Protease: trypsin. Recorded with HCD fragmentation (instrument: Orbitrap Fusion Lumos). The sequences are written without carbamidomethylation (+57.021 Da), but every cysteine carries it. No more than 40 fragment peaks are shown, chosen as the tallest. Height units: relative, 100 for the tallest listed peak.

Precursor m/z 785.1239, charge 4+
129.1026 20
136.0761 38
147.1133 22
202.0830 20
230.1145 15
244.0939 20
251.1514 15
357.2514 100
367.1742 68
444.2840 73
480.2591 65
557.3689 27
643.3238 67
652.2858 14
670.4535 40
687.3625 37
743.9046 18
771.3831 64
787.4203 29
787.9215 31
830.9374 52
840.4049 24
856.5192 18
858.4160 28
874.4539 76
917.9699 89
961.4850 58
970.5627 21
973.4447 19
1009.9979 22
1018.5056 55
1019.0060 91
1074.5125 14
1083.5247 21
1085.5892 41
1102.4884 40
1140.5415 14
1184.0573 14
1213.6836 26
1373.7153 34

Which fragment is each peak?
y(1) 147.1133, y(3) 357.2514, y(4) 444.2840, y(5) 557.3689, y(6) 670.4535, y(8) 856.5192, y(9) 970.5627, y(10) 1085.5892, y(11) 1213.6836, y(12) 1373.7153, y(12)++ 687.3625, y(13)++ 743.9046, y(14)++ 787.4203, y(15)++ 830.9374, y(16)++ 874.4539, y(17)++ 917.9699, y(18)++ 961.4850, y(19)++ 1018.5056, y(21)++ 1140.5415, y(22)++ 1184.0573, b(2) 230.1145, b(3) 367.1742, b(4) 480.2591, b(5) 643.3238, b(6) 771.3831, b(7) 858.4160, b(8) 973.4447, b(9) 1102.4884, b(11)++ 652.2858, y(1)-H2O 129.1026, y(19)-NH3++ 1009.9979, y(20)-NH3++ 1074.5125, b(7)-H2O 840.4049, internal NS 202.0830, internal EN 244.0939, internal HL 251.1514, imm(Y) 136.0761, y(14)++ isotope 787.9215, y(19)++ isotope 1019.0060

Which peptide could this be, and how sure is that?
#1 TQHLYQSN(+0.98)ENSSSSSICKDNADLLSPLK (probable)

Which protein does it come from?
Histone-lysine N-methyltransferase SETD5 (SETD5, Q9C0A6), residues 805 to 832.

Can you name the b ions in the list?
b2, b3, b4, b5, b6, b7, b8, b9 and b11.

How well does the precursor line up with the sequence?
Calculated m/z 785.1227 implies an error of +1.5 ppm.

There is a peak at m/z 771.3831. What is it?
mz=771.3831; ion=b(6); description=the first 6 residues (TQHLYQ), charge 1+